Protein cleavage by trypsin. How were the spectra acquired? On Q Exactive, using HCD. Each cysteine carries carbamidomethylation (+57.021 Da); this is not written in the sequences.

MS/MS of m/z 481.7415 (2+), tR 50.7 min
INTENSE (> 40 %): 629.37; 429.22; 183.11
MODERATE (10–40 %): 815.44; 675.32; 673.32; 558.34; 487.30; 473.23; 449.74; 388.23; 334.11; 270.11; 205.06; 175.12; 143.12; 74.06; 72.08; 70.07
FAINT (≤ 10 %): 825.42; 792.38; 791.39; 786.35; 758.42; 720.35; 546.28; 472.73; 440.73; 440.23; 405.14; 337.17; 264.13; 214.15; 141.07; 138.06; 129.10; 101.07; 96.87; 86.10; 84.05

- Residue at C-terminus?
  That is arginine (R).

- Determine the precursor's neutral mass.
  961.468 Da, where the mass equals 2 times (m/z − 1.00728).

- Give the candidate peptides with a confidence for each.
  M[Oxidation]GEAAVAAAR (confidence 99%)

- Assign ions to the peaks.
  72.08 = V immonium | 84.05 = E-H2O immonium | 141.07 = b2-CH4SO | 175.12 = y1 | 205.06 = b2 | 270.11 = b3-CH4SO | 334.11 = b3 | 388.23 = y4 | 405.14 = b4 | 449.74 = parent-CH4SO++ | 472.73 = parent-H2O++ | 473.23 = parent-NH3++ | 487.30 = y5 | 558.34 = y6 | 629.37 = y7 | 758.42 = y8 | 815.44 = y9

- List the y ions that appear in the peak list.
  y1, y4, y5, y6, y7, y8 and y9.